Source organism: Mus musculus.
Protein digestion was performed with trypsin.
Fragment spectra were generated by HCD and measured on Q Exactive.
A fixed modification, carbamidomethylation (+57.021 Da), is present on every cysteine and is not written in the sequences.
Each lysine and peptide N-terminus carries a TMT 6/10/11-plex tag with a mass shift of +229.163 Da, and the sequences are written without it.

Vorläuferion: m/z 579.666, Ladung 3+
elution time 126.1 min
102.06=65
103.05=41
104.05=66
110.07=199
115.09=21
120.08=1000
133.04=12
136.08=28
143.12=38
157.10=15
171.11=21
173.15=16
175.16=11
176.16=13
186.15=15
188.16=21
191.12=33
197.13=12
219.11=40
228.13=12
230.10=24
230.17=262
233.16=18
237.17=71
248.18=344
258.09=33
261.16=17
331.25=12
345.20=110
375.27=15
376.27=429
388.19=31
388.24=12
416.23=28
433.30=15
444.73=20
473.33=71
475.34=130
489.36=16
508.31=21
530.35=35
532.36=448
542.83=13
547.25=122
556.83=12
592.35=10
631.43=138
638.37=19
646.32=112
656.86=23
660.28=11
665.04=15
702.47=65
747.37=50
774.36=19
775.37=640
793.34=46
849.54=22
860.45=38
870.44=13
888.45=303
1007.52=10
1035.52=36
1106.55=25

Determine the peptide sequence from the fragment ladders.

Converting the precursor at m/z 579.666 (3+) to neutral mass gives 1735.976 Da.

Starting from water plus a proton (19.018), the y series reads from the C-terminus:
y1 376.27: +357.25 = K(+229.16)
y2 475.34: +99.07 = V
y3 532.36: +57.02 = G
y4 631.43: +99.07 = V
y5 702.47: +71.04 = A
y6 849.54: +147.07 = F
Delta mass, final y ion to intact peptide (MH+): 887.44 = an unread stretch

b ions in order from the N-terminus, measured from a proton (1.007):
b1 345.20: +344.19 = possibly D, after taking off the terminal +229.16
b3 547.25: +202.05 = a gap (could be D + S, in either order)
b4 646.32: +99.07 = V
b5 775.37: +129.05 = E
b6 888.45: +113.08 = L/I
b7 1035.52: +147.07 = F
b8 1106.55: +71.03 = A

Sequence with mass gaps: (344.19 Da)(202.05 Da)VELFAVGVK. Mass does not tell L from I, so L stands for either.

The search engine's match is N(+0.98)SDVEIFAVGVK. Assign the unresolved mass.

344.19 = (+229.16)-N(+0.98) (calculated 344.190)
202.05 = SD (calculated 202.059)
Its calculated mass is 1735.976 Da, and the precursor gives 1735.976.

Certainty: 0.99
Annotated peaks:
imm E 102.06
imm F 120.08
internal AV-CO 143.12
internal VG 157.10
internal AV 171.11
internal FA-CO 191.12
internal FA 219.11
internal AVG 228.13
tag ion 230.17
internal IF-CO 233.16
internal IF 261.16
b1 345.20
y1 376.27
y2 475.34
y3 532.36
b3 547.25
y4 631.43
b4 646.32
y5 702.47
a5 747.37
b5 775.37
y6 849.54
a6 860.45
b6-H2O 870.44
b6 888.45
a7 1007.52
b7 1035.52
b8 1106.55